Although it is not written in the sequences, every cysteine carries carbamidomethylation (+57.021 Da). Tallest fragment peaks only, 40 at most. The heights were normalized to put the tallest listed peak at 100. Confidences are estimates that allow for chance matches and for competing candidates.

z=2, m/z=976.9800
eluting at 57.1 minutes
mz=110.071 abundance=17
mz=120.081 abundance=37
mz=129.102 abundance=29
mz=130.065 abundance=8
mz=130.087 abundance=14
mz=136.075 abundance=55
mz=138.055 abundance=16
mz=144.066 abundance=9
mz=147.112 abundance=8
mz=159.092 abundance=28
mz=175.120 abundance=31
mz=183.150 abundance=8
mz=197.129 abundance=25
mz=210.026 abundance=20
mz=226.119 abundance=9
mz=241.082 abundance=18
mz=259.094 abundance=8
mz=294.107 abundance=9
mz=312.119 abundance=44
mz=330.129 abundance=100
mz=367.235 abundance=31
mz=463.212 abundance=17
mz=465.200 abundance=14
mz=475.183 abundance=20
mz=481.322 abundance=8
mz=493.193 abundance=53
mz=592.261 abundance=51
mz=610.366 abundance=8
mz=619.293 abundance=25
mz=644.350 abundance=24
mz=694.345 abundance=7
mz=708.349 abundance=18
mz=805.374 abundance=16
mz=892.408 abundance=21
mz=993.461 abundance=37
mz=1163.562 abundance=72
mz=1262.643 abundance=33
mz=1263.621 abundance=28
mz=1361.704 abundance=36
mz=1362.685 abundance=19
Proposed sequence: [+42.0106]-ESAYVVVGITSWGVGCAR
ID confidence: very high
Molecular formula: C86H133N23O27S
Calculated mass: 1951.9462 Da
Precursor mass error: -0.4 ppm
Bond coverage: 12 of 17
Protein: Acrosin (ACR, P10323)
Stretches of unproven order: E1-S2, G8-I9, G13-V14, G15-A17
Fragment annotation:
- imm. Y, 136.075
- a1, 144.066
- imm. W, 159.092
- y1, 175.120
- b2-18, 241.082
- b2, 259.094
- b3-18, 312.119
- b3, 330.129
- y4, 463.212
- a4, 465.200
- b4-18, 475.183
- b4, 493.193
- b5, 592.261
- y6, 619.293
- y7, 805.374
- y8, 892.408
- y9, 993.461
- y11, 1163.562
- y12, 1262.643
- y13, 1361.704

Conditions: The sample derives from Homo sapiens. Conditions of this sample: material: ejaculated spermatozoa. Peptides were produced with trypsin as the protease. Fragmentation type: HCD.